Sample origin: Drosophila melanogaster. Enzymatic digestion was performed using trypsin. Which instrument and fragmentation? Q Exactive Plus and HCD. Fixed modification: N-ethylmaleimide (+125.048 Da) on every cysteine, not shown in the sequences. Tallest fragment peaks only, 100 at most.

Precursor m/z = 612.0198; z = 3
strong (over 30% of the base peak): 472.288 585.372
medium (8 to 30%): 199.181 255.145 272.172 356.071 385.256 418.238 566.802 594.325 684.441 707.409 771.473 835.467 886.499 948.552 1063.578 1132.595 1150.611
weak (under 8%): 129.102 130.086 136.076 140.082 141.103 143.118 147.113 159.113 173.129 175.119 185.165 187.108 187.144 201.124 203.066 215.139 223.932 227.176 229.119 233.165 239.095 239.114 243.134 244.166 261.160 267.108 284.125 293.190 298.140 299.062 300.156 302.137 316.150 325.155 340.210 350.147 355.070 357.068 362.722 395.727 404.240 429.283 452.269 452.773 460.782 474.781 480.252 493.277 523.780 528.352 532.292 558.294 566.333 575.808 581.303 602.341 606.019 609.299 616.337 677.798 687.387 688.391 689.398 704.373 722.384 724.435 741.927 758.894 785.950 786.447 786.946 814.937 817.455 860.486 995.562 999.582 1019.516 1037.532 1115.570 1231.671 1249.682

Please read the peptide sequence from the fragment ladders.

For the precursor at m/z 612.0198 in charge state 3+, the neutral mass is 1833.038 Da.

The y series goes from the C-terminus, and its starting value is water plus a proton (19.018):
y1 175.119: +156.101 = R
y2 272.172: +97.053 = P
y3 385.256: +113.084 = L/I
y4 472.288: +87.032 = S
y5 585.372: +113.084 = L/I
y6 684.441: +99.069 = V
y7 771.473: +87.032 = S
y8 886.499: +115.026 = D
y9 999.582: +113.083 = L/I
What is left from the last y ion to MH+: 834.46 = a gap of unknown composition

The b series is read from the N-terminus and starts from a proton (1.007):
b2 227.176: +226.169 = a gap consistent with L/I + L/I
b4 493.277: +266.101 = a gap (could be E + H, in either order)
b5 594.325: +101.048 = T
b6 707.409: +113.084 = L/I
b7 835.467: +128.058 = Q
b8 948.552: +113.085 = L/I
b9 1063.578: +115.026 = D
b10 1150.611: +87.033 = S
b11 1249.682: +99.071 = V

Sequence with mass gaps: {226.169}{266.101}TLQLDSVLSLPR. L stands for leucine or isoleucine, which have the same mass.

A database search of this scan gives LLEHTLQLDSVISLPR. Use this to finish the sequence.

226.169 Da is LL, whose residues add up to 226.168.
266.101 Da is EH, whose residues add up to 266.102.
The whole peptide comes to 1833.036 Da, against 1833.038 measured.

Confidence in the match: 99%
Peaks accounted for: 159.113 -> SV-CO internal, 173.129 -> IS-CO internal, 175.119 -> y1, 187.108 -> SV internal, 187.144 -> TL-CO internal, 199.181 -> a2, 201.124 -> IS internal, 203.066 -> DS internal, 215.139 -> TL internal, 227.176 -> b2, 229.119 -> LD internal, 239.114 -> HT internal, 243.134 -> LE internal, 255.145 -> y2-NH3, 267.108 -> EH internal, 272.172 -> y2, 284.125 -> DSV-H2O internal, 293.190 -> y5++, 298.140 -> LDS-H2O internal, 302.137 -> DSV internal, 316.150 -> LDS internal, 385.256 -> y3, 418.238 -> b7++, 472.288 -> y4, 474.781 -> b8++, 493.277 -> b4, 523.780 -> b9-NH3++, 532.292 -> b9++, 566.333 -> a5, 566.802 -> b10-H2O++, 575.808 -> b10++, 585.372 -> y5, 594.325 -> b5, 606.019 -> parent-H2O+++, 616.337 -> b11-H2O++, 684.441 -> y6, 689.398 -> b6-H2O, 707.409 -> b6, 771.473 -> y7, 817.455 -> b7-H2O, 835.467 -> b7, 886.499 -> y8, 948.552 -> b8, 999.582 -> y9, 1063.578 -> b9, 1132.595 -> b10-H2O, 1150.611 -> b10, 1231.671 -> b11-H2O, 1249.682 -> b11